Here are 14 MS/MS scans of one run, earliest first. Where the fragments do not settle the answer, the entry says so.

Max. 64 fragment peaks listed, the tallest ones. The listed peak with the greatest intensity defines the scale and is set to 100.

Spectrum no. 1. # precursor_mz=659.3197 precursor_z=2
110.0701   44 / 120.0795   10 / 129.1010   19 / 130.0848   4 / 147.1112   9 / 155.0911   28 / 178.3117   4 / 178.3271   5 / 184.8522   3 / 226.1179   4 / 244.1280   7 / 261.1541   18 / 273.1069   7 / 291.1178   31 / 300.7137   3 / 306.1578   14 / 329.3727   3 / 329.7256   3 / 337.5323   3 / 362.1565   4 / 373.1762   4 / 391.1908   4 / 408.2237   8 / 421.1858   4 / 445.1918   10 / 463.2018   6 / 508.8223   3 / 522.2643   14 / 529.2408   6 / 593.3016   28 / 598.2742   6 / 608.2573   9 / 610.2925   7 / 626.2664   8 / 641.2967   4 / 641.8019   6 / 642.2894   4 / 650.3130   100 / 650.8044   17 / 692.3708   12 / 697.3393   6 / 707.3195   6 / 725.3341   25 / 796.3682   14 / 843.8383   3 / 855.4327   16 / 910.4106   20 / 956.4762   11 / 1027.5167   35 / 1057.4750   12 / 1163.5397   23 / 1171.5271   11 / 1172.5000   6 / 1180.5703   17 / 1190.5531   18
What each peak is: 147.1112 [y1 +K], 261.1541 [y2 +N], 408.2237 [y3 +F], 522.2643 [y4 +N], 593.3016 [y5 +A], 692.3708 [y6 +V], 855.4327 [y7 +Y], 956.4762 [y8 +T], 1027.5167 [y9 +A], 1180.5703 [y10 +H[Oxidation]], 291.1178 [b2 +HH[Oxidation]], 362.1565 [b3 +A], 463.2018 [b4 +T], 626.2664 [b5 +Y], 725.3341 [b6 +V], 796.3682 [b7 +A], 910.4106 [b8 +N], 1057.4750 [b9 +F], 529.2408 [b9++], 1171.5271 [b10 +N], 129.1010 [y1-H2O], 130.0848 [y1-NH3], 244.1280 [y2-NH3], 391.1908 [y3-NH3], 1163.5397 [y10-NH3], 273.1069 [b2-H2O], 445.1918 [b4-H2O], 608.2573 [b5-H2O], 707.3195 [b6-H2O], 598.2742 [a5], 697.3393 [a6], 650.3130 [precursor-H2O++], 650.8044 [precursor-NH3++], 110.0701 [imm. H], 120.0795 [imm. F]
Best hit: HH[Oxidation]ATYVANFNK, likely, 65%; else H[Oxidation]HATYVANFNK, unlikely, 10%
These differ only in where the modification sits.

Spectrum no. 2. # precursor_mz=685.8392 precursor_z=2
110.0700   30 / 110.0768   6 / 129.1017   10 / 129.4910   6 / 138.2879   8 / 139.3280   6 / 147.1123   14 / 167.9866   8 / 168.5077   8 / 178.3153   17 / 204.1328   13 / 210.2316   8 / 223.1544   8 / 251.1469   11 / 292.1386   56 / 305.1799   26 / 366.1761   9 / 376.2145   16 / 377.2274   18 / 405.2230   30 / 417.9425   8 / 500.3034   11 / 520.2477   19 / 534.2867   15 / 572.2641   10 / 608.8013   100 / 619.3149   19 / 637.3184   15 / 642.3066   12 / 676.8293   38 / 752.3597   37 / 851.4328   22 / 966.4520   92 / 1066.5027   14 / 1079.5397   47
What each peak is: 147.1123 [y1 +K], 204.1328 [y2 +G], 305.1799 [y3 +T], 376.2145 [y4 +A], 534.2867 [y6 +SA], 752.3597 [y8 +SM], 851.4328 [y9 +V], 966.4520 [y10 +D], 1079.5397 [y11 +I], 608.8013 [y12++ +H], 637.3184 [y13++ +G], 292.1386 [b3 +PGH], 405.2230 [b4 +I], 520.2477 [b5 +D], 619.3149 [b6 +V], 1066.5027 [b11], 129.1017 [y1-H2O], 377.2274 [a4], 676.8293 [precursor-H2O++], 223.1544 [HI-CO internal], 251.1469 [HI internal], 366.1761 [HID internal], 110.0700 [imm. H]
Best hit: PGHIDVSMSAATGK, confident, 99%
Formula: C57H95N17O20S | Precursor error: -1.6 ppm

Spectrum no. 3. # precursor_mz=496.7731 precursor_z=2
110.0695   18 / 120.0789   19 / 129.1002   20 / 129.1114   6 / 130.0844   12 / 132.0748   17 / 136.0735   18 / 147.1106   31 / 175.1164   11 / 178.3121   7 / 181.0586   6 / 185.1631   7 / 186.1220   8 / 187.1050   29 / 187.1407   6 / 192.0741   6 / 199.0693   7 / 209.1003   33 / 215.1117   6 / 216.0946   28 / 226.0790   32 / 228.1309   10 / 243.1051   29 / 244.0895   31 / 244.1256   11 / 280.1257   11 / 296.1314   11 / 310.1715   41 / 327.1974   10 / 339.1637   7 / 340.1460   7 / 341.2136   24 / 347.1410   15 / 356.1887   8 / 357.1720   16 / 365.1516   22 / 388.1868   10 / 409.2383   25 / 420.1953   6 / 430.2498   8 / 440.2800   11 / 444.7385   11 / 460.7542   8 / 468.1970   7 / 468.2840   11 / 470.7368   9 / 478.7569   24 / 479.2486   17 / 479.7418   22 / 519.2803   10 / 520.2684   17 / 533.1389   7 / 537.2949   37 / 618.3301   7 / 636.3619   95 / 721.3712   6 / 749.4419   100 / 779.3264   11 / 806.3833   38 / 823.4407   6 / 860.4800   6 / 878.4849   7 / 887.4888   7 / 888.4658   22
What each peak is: 147.1106 [y1 +K], 310.1715 [y2 +Y], 409.2383 [y3 +V], 537.2949 [y4 +Q], 636.3619 [y5 +V], 749.4419 [y6 +L], 244.0895 [b2 +N[Deamidated]Q], 357.1720 [b3 +L], 129.1002 [y1-H2O], 130.0844 [y1-NH3], 520.2684 [y4-NH3], 860.4800 [y7-NH3], 226.0790 [b2-H2O], 339.1637 [b3-H2O], 340.1460 [b3-NH3], 216.0946 [a2], 228.1309 [VQ internal], 327.1974 [VQV internal], 341.2136 [QLV internal], 440.2800 [LVQV internal], 136.0735 [imm. Y]
Best hit: N[Deamidated]QLVQVYK, possible, 50%; else NQ[Deamidated]LVQVYK, possible, 50%
These differ only in where the modification sits.

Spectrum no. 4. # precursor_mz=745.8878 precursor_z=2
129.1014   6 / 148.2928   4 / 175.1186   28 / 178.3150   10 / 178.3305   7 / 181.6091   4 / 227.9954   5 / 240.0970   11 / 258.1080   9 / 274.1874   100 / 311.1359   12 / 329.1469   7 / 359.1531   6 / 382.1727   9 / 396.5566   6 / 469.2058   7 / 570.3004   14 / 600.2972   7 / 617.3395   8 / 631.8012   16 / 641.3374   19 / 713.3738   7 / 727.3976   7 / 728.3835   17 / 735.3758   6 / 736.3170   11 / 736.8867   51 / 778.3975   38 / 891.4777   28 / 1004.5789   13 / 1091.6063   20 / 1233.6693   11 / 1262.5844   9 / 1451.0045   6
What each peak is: 175.1186 [y1 +R], 570.3004 [y6], 641.3374 [y7 +A], 778.3975 [y8 +H], 891.4777 [y9 +I], 1004.5789 [y10 +L], 1091.6063 [y11 +S], 1233.6693 [y13 +AA], 617.3395 [y13++], 258.1080 [b2 +EQ], 329.1469 [b3 +A], 600.2972 [b6 +ASL], 713.3738 [b7 +I], 240.0970 [b2-H2O], 311.1359 [b3-H2O], 382.1727 [b4-H2O], 469.2058 [b5-H2O], 736.8867 [precursor-H2O++]
Best hit: EQAASLIHAGAD[Dehydrated]GLR, probable, 85%
Formula: C63H103N21O21 | Precursor error: -1.8 ppm

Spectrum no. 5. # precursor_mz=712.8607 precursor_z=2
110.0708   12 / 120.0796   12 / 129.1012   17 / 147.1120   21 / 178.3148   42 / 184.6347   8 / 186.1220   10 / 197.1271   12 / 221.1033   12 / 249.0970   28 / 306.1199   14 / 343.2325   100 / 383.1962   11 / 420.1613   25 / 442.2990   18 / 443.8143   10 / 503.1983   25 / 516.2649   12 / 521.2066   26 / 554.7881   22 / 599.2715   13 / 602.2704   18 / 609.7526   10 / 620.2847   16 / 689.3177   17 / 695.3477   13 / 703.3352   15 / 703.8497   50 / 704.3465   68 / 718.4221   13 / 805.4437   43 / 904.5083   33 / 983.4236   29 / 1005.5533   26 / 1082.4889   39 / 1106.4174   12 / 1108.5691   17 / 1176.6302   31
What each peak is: 147.1120 [y1 +K], 343.2325 [y3 +PV], 442.2990 [y4 +V], 718.4221 [y6 +FE], 805.4437 [y7 +S], 904.5083 [y8 +V], 1005.5533 [y9 +T], 1176.6302 [y11 +GN], 249.0970 [b2 +[Glu->pyro-Glu]-EH], 306.1199 [b3 +G], 420.1613 [b4 +N], 521.2066 [b5 +T], 620.2847 [b6 +V], 983.4236 [b9 +SFE], 1082.4889 [b10 +V], 129.1012 [y1-H2O], 503.1983 [b5-H2O], 602.2704 [b6-H2O], 221.1033 [a2], 703.8497 [precursor-H2O++], 704.3465 [precursor-NH3++], 197.1271 [VP internal], 110.0708 [imm. H], 120.0796 [imm. F]
Best hit: [Glu->pyro-Glu]-EHGNTVSFEVPVK, likely, 75%

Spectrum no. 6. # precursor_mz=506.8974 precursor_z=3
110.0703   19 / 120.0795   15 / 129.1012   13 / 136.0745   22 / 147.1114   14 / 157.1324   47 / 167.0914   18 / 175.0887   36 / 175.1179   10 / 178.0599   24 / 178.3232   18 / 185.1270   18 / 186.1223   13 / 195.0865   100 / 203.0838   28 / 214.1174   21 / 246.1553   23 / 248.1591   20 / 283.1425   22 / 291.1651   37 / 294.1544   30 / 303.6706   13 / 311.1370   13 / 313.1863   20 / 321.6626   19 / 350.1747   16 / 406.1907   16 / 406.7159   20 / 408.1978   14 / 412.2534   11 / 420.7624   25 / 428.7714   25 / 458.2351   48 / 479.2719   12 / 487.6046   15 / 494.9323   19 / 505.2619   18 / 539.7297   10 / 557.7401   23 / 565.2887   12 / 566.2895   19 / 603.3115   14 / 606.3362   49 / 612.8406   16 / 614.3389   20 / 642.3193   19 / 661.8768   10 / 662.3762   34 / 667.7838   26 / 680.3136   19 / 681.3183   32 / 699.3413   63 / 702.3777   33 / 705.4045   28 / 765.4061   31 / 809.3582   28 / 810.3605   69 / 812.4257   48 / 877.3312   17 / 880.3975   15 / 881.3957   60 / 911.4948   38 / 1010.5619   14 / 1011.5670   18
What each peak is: 175.1179 [y1 +R], 246.1553 [y2 +A], 458.2351 [y4 +PD], 557.7401 [y10++], 667.7838 [y12++ +GY], 185.1270 [b2 +AL], 157.1324 [a2], 136.0745 [imm. Y]
Best hit: ALGYPESVGYPDAR with an aluminium ion in place of three protons (+23.958 Da); the site is not settled, possible, 40%

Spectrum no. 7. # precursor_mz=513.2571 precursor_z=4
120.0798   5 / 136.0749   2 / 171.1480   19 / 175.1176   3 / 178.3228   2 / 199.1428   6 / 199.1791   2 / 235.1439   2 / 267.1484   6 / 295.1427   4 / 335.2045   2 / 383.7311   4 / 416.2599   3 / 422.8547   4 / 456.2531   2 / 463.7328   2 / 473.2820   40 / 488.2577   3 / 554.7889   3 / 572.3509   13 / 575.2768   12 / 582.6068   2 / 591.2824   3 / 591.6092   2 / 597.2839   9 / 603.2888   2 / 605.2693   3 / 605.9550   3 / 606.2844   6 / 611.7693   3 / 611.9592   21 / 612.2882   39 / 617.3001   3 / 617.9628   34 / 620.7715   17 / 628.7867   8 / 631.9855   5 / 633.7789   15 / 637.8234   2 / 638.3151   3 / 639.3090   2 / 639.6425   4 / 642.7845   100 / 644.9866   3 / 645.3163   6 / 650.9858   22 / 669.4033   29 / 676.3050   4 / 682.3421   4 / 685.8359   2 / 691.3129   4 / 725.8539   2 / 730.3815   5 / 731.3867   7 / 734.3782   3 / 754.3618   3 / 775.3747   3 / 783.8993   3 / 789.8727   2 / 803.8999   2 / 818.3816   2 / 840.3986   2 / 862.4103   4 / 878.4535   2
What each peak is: 175.1176 [y1 +R], 416.2599 [y3 +QL], 473.2820 [y4 +G], 572.3509 [y5 +V], 669.4033 [y6 +P], 335.2045 [y6++], 383.7311 [y7++ +P], 862.4103 [y16++], 199.1428 [b2 +VV], 456.2531 [y4-NH3], 171.1480 [a2]
Best hit: VVQTETETTVTGPPVGQLR + a calcium ion in place of two protons (+37.947 Da) (site open), possible, 40%

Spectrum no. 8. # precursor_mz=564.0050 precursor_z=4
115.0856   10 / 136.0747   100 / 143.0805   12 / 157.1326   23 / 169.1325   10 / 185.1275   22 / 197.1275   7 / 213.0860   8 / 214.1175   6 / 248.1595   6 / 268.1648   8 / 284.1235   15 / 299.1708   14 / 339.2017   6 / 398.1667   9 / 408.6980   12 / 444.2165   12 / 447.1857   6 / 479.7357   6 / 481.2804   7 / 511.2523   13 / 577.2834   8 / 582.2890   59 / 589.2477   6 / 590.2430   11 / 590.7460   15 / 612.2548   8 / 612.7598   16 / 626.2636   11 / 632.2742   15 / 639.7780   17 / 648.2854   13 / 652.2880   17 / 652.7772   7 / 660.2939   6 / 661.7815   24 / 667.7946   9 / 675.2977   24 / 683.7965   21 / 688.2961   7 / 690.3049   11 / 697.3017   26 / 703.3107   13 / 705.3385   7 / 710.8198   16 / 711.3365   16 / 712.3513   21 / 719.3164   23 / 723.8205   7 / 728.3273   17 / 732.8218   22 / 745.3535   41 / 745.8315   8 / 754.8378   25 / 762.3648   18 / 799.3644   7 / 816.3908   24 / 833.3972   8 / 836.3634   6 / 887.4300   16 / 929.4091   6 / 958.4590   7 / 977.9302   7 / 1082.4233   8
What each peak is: none
Best hit: unassigned

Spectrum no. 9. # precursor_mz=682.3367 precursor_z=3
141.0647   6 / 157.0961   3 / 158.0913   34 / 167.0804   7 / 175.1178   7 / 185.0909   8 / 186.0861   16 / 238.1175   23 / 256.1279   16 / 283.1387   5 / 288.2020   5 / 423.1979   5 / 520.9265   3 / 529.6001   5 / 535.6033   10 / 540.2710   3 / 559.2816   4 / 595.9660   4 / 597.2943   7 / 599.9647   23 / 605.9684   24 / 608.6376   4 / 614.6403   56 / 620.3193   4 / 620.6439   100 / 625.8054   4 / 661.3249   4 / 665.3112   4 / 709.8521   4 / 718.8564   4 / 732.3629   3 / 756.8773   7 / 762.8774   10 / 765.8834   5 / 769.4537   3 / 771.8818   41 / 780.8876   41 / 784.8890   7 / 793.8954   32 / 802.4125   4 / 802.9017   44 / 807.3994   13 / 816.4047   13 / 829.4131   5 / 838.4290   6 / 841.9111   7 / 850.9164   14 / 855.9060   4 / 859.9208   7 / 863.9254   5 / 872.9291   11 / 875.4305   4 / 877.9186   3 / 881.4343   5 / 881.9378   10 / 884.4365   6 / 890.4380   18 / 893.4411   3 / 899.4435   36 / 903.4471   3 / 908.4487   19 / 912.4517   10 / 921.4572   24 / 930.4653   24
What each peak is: 175.1178 [y1 +R], 288.2020 [y2 +L], 540.2710 [y11++], 597.2943 [y13++ +GG], 718.8564 [y16++ +AAT], 802.9017 [y18++ +PA], 838.4290 [y19++ +A], 881.9378 [y20++ +S], 930.4653 [y21++ +P], 620.6439 [y21+++], 186.0861 [b2 +NA], 283.1387 [b3 +P], 709.8521 [y16-H2O++], 793.8954 [y18-H2O++], 829.4131 [y19-H2O++], 872.9291 [y20-H2O++], 921.4572 [y21-H2O++], 423.1979 [b5-H2O], 158.0913 [a2], 238.1175 [APS-H2O internal], 256.1279 [APS internal]
Best hit: NAPSAPAAATGGAGASPELAALR with an aluminium ion in place of three protons (+23.958 Da) (unlocalised), possible, 40%

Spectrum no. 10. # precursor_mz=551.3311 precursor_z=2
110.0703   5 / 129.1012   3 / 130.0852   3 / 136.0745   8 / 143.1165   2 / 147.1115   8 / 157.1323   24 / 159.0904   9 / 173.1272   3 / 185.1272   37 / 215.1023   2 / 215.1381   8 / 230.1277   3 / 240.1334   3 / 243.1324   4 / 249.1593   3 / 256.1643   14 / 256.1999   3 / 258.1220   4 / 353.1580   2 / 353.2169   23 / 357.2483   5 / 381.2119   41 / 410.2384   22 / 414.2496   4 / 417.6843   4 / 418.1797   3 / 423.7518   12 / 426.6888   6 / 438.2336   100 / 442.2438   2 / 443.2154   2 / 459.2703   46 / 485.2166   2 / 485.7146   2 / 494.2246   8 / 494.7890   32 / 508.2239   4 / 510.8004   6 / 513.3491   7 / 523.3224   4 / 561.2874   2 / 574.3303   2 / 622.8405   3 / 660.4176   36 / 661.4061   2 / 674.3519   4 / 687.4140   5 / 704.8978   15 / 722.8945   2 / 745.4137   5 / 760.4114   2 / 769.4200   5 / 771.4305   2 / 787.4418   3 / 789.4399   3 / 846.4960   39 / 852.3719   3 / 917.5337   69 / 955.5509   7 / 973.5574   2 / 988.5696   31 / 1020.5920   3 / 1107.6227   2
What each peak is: 147.1115 [y1 +K], 357.2483 [y3 +PL], 513.3491 [y4 +R], 660.4176 [y5 +F], 846.4960 [y6 +W], 423.7518 [y6++], 917.5337 [y7 +A], 459.2703 [y7++], 988.5696 [y8 +A], 494.7890 [y8++], 185.1272 [b2 +IA], 256.1643 [b3 +A], 442.2438 [b4 +W], 745.4137 [b6 +FR], 955.5509 [b8 +PL], 129.1012 [y1-H2O], 130.0852 [y1-NH3], 157.1323 [a2], 414.2496 [a4], 230.1277 [AW-CO internal], 258.1220 [AW internal], 561.2874 [AWFR internal], 159.0904 [imm. W]
Best hit: IAAWFRPLK, confident, 99%
Formula: C55H84N14O10 | Precursor error: -1.7 ppm

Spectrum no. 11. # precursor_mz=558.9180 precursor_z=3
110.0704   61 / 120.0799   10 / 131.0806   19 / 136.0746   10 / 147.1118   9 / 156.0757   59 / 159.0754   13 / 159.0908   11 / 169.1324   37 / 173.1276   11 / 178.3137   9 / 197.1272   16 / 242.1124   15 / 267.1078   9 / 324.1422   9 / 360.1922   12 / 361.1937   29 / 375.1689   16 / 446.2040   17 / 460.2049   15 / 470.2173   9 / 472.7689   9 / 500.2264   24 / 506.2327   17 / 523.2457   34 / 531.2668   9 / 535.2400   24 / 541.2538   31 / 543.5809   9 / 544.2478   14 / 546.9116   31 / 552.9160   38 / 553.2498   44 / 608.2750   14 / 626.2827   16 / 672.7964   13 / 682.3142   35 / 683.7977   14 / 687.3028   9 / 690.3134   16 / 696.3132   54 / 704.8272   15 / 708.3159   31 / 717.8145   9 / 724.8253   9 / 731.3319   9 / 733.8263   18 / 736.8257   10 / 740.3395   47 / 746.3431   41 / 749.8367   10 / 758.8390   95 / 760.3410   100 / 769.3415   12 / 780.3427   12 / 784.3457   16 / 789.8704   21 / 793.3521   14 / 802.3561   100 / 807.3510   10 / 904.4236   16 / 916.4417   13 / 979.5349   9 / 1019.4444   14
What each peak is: none
Best hit: not identified

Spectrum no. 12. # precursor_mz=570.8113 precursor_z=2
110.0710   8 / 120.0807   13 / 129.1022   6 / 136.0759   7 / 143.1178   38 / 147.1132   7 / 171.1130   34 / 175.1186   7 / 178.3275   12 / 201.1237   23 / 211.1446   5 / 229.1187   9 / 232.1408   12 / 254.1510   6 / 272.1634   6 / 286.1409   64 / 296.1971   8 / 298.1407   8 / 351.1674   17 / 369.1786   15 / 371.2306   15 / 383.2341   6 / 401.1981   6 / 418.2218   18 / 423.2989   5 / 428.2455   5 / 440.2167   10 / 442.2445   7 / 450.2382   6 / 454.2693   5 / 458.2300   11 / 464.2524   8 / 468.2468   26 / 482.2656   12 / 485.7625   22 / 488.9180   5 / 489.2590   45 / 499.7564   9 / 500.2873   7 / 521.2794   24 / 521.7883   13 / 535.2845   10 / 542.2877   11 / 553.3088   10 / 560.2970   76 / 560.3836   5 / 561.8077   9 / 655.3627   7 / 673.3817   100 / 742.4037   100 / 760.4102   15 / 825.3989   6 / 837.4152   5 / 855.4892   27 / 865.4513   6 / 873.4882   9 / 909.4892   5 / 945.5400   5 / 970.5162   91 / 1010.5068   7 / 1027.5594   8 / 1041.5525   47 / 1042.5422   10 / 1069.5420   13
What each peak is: 175.1186 [y1 +R], 232.1408 [y2 +G], 418.2218 [y3 +W], 489.2590 [y4 +A], 560.2970 [y5 +A], 673.3817 [y6 +L], 742.4037 [y7 +S[Dehydrated]], 855.4892 [y8 +I], 428.2455 [y8++], 970.5162 [y9 +D], 485.7625 [y9++], 1041.5525 [y10 +A], 521.2794 [y10++], 171.1130 [b2 +VA], 286.1409 [b3 +D], 468.2468 [b5 +IS[Dehydrated]], 909.4892 [b9], 401.1981 [y3-NH3], 450.2382 [b5-H2O], 143.1178 [a2], 561.8077 [precursor-H2O++], 201.1237 [DI-CO internal], 229.1187 [DI internal], 254.1510 [S[Dehydrated]LA internal], 296.1971 [IS[Dehydrated]L internal], 298.1407 [DIS[Dehydrated] internal], 369.1786 [ADIS[Dehydrated] internal], 442.2445 [LAAW internal]
Best hit: VADIS[Dehydrated]LAAWGR, probable, 90%
Formula: C52H81N15O14 | Precursor error: -0.6 ppm

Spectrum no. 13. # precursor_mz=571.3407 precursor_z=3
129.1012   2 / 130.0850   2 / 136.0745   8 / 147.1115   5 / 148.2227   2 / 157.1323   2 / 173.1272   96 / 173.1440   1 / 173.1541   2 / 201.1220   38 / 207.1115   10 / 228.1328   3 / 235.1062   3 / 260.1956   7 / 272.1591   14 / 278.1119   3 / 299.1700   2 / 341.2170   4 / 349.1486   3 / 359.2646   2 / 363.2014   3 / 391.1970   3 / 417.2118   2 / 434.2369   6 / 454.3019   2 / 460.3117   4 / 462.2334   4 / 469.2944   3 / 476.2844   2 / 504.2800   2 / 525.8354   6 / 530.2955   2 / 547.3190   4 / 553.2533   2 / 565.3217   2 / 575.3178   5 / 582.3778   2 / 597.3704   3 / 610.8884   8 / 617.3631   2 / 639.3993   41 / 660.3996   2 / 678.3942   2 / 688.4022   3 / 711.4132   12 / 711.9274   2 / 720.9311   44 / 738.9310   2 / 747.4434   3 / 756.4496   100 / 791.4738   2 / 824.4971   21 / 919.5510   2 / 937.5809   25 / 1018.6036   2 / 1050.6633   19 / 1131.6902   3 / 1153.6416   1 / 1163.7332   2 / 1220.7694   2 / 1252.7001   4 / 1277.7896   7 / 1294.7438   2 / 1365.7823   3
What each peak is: 147.1115 [y1 +K], 260.1956 [y2 +L], 359.2646 [y3 +V], 460.3117 [y4 +T], 597.3704 [y5 +H], 711.4132 [y6 +N], 824.4971 [y7 +L], 937.5809 [y8 +L], 469.2944 [y8++], 1050.6633 [y9 +L], 525.8354 [y9++], 582.3778 [y10++ +L], 1220.7694 [y11 +G], 610.8884 [y11++], 1277.7896 [y12 +G], 639.3993 [y12++], 720.9311 [y13++ +Y], 756.4496 [y14++ +A], 201.1220 [b2 +SL], 272.1591 [b3 +A], 1252.7001 [b12], 129.1012 [y1-H2O], 130.0850 [y1-NH3], 711.9274 [y13-H2O++], 747.4434 [y14-H2O++], 417.2118 [b4-H2O], 173.1272 [a2], 207.1115 [AY-CO internal], 228.1328 [LN internal], 235.1062 [AY internal], 278.1119 [YGG internal], 341.2170 [LLN internal], 349.1486 [AYGG internal], 391.1970 [YGGL internal], 454.3019 [LLLN internal], 136.0745 [imm. Y]
Best hit: SLAYGGLLLLNHTVLK, confident, 99%
Formula: C80H134N20O21 | Precursor error: -1.7 ppm

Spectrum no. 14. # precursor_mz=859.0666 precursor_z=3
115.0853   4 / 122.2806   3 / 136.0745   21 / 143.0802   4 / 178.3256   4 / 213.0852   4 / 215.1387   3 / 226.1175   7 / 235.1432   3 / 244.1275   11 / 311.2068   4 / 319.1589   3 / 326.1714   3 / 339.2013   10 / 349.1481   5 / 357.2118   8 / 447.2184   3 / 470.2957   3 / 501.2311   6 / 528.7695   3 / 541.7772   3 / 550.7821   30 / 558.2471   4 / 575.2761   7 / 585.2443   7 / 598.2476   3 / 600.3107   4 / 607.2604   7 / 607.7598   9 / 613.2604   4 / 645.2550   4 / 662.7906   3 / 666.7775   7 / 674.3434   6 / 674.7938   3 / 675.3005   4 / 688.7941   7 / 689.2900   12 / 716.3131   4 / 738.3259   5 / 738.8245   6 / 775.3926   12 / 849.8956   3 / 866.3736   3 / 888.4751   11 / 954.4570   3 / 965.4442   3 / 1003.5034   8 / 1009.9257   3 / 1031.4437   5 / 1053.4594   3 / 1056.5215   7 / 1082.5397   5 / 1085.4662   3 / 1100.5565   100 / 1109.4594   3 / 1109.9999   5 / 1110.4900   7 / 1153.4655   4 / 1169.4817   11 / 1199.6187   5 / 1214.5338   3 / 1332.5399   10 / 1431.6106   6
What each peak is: 319.1589 [y3 +GDK], 447.2184 [y4 +Q], 575.2761 [y5 +Q], 674.3434 [y6 +V], 775.3926 [y7 +T], 888.4751 [y8 +L], 1003.5034 [y9 +D], 1100.5565 [y10 +P], 550.7821 [y10++], 1199.6187 [y11 +V], 600.3107 [y11++], 1053.4594 [y18++], 1109.9999 [y19++ +I], 143.0802 [b2 +AA], 244.1275 [b3 +T], 357.2118 [b4 +L], 470.2957 [b5 +I], 558.2471 [y5-NH3], 1082.5397 [y10-H2O], 541.7772 [y10-H2O++], 226.1175 [b3-H2O], 339.2013 [b4-H2O], 115.0853 [a2], 213.0852 [PD internal], 215.1387 [TL internal], 326.1714 [PDL internal], 349.1481 [YGQ internal], 136.0745 [imm. Y]
Best hit: AATLINEVYGQYVPDLTVQQGDK plus an iron(III) ion in place of three protons (+52.911 Da), site not determined, probable, 90%

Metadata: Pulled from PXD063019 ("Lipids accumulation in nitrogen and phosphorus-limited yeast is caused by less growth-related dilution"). Species listed for the study: Yarrowia lipolytica and Rhodotorula toruloides. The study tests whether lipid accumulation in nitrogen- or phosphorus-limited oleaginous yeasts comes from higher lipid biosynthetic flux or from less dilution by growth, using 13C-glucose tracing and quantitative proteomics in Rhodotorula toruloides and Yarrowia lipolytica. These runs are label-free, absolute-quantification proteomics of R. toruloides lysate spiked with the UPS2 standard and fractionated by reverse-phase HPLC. Recorded for this sample: strain: IFO0880; material: cells; method: label-free data-dependent acquisition, Orbitrap Fusion Lumos. Enzymatic digestion was performed using trypsin. The experiment used HCD for fragmentation.